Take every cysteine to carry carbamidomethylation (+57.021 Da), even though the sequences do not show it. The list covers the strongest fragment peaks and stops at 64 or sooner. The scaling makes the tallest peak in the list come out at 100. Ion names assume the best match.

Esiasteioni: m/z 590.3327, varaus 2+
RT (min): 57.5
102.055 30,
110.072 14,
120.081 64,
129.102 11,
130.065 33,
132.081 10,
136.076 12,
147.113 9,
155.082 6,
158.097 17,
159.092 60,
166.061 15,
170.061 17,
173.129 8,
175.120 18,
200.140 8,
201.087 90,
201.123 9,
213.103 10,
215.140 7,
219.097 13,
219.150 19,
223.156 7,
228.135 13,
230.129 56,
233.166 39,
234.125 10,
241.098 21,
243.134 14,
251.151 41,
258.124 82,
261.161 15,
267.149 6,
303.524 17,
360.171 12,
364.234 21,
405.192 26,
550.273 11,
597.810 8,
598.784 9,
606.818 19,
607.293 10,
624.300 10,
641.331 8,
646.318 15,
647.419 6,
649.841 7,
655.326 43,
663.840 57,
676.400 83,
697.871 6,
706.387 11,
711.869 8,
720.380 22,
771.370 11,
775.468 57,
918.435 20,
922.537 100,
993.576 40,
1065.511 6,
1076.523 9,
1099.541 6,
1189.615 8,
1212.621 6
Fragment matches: imm. F at 120.081, imm. W at 159.092, y1 at 175.120, internal TL at 215.140, a2 at 230.129, b2 at 258.124, b3 at 405.192, y6 at 676.400, y7 at 775.468, y8 at 922.537, y9 at 993.576
Peptide call: WAFVSSTLLR, 99%
Mods: none
Chemical formula: C56H86N14O14
Theoretical neutral mass: 1178.6448 Da
Explained intensity: 41%
Neutral mass: 1178.651 Da

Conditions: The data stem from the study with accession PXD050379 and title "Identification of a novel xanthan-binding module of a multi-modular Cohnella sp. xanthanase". The biological source of the sample is Cohnella sp. Sample details: strain: 56 VKM B-36720; genome: JAZDQE000000000; material: culture supernatant (secretome); extract: in-gel tryptic digest. Protein digestion was performed with trypsin. Fragmentation was carried out by HCD, with Q Exactive HF as the instrument.